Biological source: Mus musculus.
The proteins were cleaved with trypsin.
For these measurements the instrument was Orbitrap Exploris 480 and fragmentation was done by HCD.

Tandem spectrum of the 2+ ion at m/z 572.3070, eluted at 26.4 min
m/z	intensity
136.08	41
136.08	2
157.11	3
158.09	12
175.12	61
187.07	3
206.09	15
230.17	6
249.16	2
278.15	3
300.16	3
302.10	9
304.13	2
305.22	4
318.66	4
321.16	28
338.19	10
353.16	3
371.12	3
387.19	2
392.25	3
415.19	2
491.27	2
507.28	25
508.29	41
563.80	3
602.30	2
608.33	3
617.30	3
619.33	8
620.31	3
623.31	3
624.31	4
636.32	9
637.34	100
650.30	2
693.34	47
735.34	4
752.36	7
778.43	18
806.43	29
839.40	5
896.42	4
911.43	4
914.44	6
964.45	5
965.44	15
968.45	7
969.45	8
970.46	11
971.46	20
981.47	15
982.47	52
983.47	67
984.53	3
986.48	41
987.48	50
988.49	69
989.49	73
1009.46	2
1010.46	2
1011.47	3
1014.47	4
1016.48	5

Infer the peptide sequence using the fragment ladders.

The precursor ion (m/z 572.3070, charge 2+) has a neutral mass of 1142.599 Da.

y series read C-terminus first; origin at water plus a proton (19.018):
y1 175.12: +156.10 = R
y2 338.19: +163.07 = Y
y4 508.29: +170.10 = possibly A + V, or G + L/I (order not shown)
y5 637.34: +129.05 = E
y6 752.36: +115.02 = D
The gap from the last y ion to the whole peptide (MH+) is 391.25, which corresponds to S with the terminal +304.21

Beginning at a proton (1.007), read the b ions from the N-terminus:
b1 392.25: +391.24 = S with the terminal +304.21
b2 507.28: +115.03 = D
b3 636.32: +129.04 = E
b4 693.34: +57.02 = G
b5 806.43: +113.09 = L/I
The whole peptide (MH+ - H2O) lies 319.17 above the last b ion, matching possibly R + Y (order not shown)

This spectrum was matched to (tmtpro)-SDEGIYR, which has a computed mass of 1142.589 Da. The mass differences alone cannot distinguish L from I.

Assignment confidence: very strong, 99%
Interpreted peaks: y1 175.12, y2 338.19, y4 508.29, y5 637.34, y6 752.36, b1 392.25, b2 507.28, b3 636.32, b4 693.34, b5 806.43, y1-H2O 157.11, y1-NH3 158.09, y2-NH3 321.16, y4-NH3 491.27, y5-H2O 619.33, y5-NH3 620.31, y6-NH3 735.34, a3 608.33, a5 778.43, int(EG) 187.07, int(EGI) 300.16, int(DEG) 302.10, int(DEGI) 415.19, imm. Y 136.08, intact tag 305.22